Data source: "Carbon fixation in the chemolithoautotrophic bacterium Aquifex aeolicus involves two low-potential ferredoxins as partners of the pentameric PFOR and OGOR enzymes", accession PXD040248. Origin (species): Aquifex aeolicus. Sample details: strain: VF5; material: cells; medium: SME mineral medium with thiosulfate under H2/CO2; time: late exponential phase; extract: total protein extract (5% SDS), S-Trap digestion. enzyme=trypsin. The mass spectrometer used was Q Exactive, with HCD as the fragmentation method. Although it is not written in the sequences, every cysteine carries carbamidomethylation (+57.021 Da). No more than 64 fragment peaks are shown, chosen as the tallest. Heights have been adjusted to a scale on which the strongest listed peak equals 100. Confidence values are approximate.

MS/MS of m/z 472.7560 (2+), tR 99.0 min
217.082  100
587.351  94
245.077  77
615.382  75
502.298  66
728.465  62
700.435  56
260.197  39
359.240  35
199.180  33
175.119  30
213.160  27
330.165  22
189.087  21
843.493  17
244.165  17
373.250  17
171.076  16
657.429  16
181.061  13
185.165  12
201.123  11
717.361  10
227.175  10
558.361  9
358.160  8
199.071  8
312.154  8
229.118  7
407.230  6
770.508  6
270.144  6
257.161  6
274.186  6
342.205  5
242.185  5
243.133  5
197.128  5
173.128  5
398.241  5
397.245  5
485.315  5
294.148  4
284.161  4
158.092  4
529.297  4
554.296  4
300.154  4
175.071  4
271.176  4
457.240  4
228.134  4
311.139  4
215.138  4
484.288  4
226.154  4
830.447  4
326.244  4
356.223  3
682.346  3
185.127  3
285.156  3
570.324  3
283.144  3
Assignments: 175.12 -> y_1; 359.24 -> y_3; 587.35 -> y_5; 700.44 -> y_6; 245.08 -> b_2; 358.16 -> b_3; 158.09 -> y_1-NH3; 271.18 -> y_2-NH3; 457.24 -> y_4-NH3; 570.32 -> y_5-NH3; 342.21 -> y_6-NH3^2; 217.08 -> a_2; 330.17 -> a_3; 185.13 -> internal-AL; 199.18 -> internal-II-CO; 201.12 -> internal-ID-CO; 215.14 -> internal-EI-CO; 227.18 -> internal-II; 229.12 -> internal-ID; 243.13 -> internal-EI; 300.15 -> internal-IDA
Interpretation: DEIIDALR (0.90)
PTMs: none | Calculated mass: 943.4975 Da | Mass error: -0.0 ppm | Bond coverage: 4 of 7 | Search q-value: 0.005 | Taxon: Aquifex aeolicus | Neutral mass: 943.497 Da | Order taken from the database: D1-E2, I4-D5, A6-L7